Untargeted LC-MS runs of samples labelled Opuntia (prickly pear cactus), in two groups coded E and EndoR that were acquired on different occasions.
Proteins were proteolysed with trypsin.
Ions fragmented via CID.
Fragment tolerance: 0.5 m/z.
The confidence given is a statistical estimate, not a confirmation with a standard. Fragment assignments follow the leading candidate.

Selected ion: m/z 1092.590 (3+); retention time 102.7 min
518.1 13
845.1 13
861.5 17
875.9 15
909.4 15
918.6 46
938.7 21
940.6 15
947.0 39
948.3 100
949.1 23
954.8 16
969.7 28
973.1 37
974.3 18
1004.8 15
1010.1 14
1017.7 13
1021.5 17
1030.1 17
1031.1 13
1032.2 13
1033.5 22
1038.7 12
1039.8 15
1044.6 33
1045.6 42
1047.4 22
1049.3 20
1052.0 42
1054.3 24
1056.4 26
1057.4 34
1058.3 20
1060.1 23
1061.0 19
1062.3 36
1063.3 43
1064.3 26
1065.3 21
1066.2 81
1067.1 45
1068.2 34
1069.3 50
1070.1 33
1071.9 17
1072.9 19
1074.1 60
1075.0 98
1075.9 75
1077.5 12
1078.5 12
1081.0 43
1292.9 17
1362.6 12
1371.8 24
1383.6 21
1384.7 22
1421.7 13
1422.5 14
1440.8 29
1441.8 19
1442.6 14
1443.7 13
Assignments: {"1044.6": "y10", "1440.8": "y14", "1066.2": "y20 2+", "1292.9": "y25 2+", "918.6": "b17 2+", "947.0": "b18 2+", "1060.1": "b20 2+", "1441.8": "y14 13C"}
Top hit: FVDNTDPAGIDHQLAQLGPELATTLVIVISK
Assignment confidence: 90%
Formula: C147H239N37O47 | Backbone bonds with an ion: 6 of 30 | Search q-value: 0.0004 | Stretches of unproven order: F1-D6, P7-D11, H12-L17, P19-E20, A22-K31